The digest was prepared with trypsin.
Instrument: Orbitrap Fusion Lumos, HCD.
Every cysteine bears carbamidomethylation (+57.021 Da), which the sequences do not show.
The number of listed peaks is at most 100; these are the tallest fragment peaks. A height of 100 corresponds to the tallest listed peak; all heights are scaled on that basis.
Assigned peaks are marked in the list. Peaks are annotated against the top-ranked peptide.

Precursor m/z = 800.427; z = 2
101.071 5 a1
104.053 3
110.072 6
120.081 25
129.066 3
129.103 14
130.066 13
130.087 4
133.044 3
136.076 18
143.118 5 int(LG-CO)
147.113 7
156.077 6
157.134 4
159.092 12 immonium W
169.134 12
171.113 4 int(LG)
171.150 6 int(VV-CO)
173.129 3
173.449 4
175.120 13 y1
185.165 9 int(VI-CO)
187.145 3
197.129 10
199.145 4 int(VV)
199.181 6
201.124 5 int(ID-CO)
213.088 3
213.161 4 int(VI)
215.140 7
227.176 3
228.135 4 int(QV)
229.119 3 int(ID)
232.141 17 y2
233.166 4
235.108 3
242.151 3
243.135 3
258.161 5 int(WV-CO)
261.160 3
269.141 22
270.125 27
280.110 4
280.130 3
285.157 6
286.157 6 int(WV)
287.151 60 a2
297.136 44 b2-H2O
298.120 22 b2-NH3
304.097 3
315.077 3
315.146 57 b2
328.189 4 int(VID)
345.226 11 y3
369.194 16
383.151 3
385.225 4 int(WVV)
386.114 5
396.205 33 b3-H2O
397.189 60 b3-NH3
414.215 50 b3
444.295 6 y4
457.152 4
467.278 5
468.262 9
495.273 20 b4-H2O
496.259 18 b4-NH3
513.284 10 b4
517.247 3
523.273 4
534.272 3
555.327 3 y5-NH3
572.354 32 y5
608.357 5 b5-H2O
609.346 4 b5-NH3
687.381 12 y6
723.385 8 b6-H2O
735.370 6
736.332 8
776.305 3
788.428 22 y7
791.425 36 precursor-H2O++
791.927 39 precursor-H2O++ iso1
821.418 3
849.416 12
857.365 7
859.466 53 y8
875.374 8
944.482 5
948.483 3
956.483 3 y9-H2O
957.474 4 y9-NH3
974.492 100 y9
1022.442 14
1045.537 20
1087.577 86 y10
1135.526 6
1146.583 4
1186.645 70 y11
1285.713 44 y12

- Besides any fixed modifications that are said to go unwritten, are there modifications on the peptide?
  No, none to report.

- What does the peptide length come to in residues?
  Residue count: 14.

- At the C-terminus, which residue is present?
  Arginine (R).

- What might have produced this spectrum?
  QWVVIDATDQVLGR 99%

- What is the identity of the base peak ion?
  At m/z 974.492: y9, corresponding to the last 9 residues (DATDQVLGR), charge 1+.